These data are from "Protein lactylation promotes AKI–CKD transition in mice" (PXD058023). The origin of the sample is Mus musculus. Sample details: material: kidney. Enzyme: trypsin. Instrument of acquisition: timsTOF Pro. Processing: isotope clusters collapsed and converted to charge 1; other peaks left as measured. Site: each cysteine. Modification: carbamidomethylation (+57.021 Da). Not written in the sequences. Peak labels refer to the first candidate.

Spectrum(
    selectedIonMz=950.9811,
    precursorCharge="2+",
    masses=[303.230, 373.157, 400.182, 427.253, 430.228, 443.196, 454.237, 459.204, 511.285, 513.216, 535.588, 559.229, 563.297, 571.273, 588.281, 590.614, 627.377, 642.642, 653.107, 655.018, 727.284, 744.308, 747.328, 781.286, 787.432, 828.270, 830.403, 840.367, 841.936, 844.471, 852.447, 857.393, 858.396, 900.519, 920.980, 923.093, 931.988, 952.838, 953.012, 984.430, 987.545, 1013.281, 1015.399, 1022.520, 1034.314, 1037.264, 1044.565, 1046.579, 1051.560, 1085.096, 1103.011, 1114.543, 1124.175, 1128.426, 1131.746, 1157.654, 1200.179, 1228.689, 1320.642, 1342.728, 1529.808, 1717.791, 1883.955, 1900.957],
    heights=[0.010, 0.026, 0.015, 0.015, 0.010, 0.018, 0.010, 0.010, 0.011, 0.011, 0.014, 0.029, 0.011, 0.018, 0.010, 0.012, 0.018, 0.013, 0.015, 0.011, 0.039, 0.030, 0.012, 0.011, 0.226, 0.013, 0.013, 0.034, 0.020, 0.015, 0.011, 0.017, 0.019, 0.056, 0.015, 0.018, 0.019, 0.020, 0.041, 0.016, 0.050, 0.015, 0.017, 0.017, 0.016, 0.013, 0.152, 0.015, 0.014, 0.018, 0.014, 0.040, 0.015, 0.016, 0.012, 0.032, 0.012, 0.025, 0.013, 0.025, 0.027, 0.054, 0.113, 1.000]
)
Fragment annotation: 787.432 = y6, 900.519 = y7 +L, 987.545 = y8 +S, 1044.565 = y9 +G, 1157.654 = y10 +L, 1228.689 = y11 +A, 1342.728 = y12 +N, 373.157 = b3 +WDA, 559.229 = b4 +W, 744.308 = b6 +NA, 857.393 = b7 +L, 1114.543 = b10 +GSL, 727.284 = b6-NH3, 840.367 = b7-NH3, 984.430 = b9-NH3, 1900.957 = p
Peptide: WDAWNALGSLPK(hib)ETAR (high, 85%)
PTMs: hydroxyisobutyrylation on K12
Molecular formula: C86H129N23O26
Protein match: Enoyl-CoA delta isomerase 2 (Eci2, Q9WUR2)
Protein positions: 91-106
Order not shown by the fragments: W1-A3, P11-R16